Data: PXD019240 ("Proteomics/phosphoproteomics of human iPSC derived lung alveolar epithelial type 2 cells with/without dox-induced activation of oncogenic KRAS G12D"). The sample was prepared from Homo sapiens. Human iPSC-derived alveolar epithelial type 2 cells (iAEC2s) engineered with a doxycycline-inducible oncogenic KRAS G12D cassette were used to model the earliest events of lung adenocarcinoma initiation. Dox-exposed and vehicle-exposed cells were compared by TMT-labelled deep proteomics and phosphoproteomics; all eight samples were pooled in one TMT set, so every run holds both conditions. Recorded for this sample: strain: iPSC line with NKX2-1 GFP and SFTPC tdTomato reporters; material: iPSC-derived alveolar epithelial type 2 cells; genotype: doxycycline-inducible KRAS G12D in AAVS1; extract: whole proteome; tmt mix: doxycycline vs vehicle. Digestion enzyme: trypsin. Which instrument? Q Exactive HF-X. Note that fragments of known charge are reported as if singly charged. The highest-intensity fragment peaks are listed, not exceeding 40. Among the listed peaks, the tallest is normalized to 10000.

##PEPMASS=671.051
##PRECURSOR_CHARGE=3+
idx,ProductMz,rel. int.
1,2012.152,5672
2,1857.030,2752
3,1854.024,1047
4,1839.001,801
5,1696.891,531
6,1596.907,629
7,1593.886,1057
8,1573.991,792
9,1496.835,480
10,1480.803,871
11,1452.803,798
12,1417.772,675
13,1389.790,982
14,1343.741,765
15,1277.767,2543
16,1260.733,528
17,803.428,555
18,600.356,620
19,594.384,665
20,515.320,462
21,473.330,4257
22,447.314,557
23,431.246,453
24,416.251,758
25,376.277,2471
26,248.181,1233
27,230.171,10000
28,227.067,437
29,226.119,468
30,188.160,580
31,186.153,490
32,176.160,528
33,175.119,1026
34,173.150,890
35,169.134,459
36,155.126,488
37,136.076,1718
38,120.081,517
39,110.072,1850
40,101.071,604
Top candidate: (tmt)-WVK(tmt)QQC(cam)EFAK(tmt)
Estimated confidence: 90%
Also possible: none close
Molecular formula: C84[13C]12H150N19[15N]3O22S; Explained intensity: 32%; Source protein: Adaptin ear-binding coat-associated protein 2 (NECAP2, Q9NVZ3); Residues: 128-137; Measured neutral mass: 2010.131 Da
Fragment assignments: 376.277 [y1], 447.314 [y2], 594.384 [y3], 1496.835 [y8], 416.251 [b1], 515.320 [b2], 1417.772 [b7], 101.071 [Q immonium], 120.081 [F immonium], 230.171 [cleaved tag]